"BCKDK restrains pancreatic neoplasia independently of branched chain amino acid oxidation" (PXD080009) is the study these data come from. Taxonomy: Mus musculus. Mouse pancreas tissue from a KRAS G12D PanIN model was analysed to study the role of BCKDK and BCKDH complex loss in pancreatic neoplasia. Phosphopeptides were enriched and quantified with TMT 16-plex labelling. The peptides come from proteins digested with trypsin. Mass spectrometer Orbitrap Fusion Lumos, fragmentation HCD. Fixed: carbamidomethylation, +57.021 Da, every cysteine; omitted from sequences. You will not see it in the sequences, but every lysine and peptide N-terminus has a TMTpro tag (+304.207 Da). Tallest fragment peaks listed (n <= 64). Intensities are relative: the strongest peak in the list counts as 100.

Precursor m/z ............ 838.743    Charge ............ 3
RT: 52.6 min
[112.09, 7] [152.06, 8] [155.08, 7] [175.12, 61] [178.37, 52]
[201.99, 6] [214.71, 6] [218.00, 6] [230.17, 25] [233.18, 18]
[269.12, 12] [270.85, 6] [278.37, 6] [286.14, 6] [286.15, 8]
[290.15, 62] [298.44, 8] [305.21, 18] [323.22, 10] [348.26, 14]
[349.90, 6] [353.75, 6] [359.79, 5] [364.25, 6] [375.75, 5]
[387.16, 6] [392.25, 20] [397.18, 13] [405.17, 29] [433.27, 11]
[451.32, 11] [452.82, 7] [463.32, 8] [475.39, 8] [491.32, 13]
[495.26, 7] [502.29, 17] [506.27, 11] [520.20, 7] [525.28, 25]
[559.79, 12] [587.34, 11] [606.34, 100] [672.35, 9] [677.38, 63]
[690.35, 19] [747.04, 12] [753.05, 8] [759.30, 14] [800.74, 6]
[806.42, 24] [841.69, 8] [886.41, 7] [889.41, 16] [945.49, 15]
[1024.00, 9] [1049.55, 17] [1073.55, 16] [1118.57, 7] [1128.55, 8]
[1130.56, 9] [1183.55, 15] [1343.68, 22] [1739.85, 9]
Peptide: SVDAPGNQPQS(ph)PKDDDR - very high
Modified residues: phosphorylation on S11
Calculated mass: 2513.2045 Da
Cleavages seen: 11 of 16
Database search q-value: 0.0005
From protein: Basic leucine zipper transcriptional factor ATF-like 3 (Batf3, Q9D275)
Position in protein: 14-30
Protein's organism: Mus musculus
Measured neutral mass: 2513.207 Da
Ion assignments:
y1: 175.12
y2: 290.15
y3: 405.17
y4: 520.20
y6: 1049.55
y6++: 525.28
b1: 392.25
b2: 491.32
b3: 606.34
b4: 677.38
b7: 945.49
b8: 1073.55
y3-H2O: 387.16
y7-H3PO4: 1118.57
y7-H3PO4++: 559.79
y9-H3PO4: 1343.68
y9-H3PO4++: 672.35
y13-H3PO4: 1739.85
a1: 364.25
a2: 463.32
internal PG: 155.08
internal PGN: 269.12
internal VDA: 286.14
internal PGNQ: 397.18
R-NH3 immonium: 112.09
cleaved tag: 305.21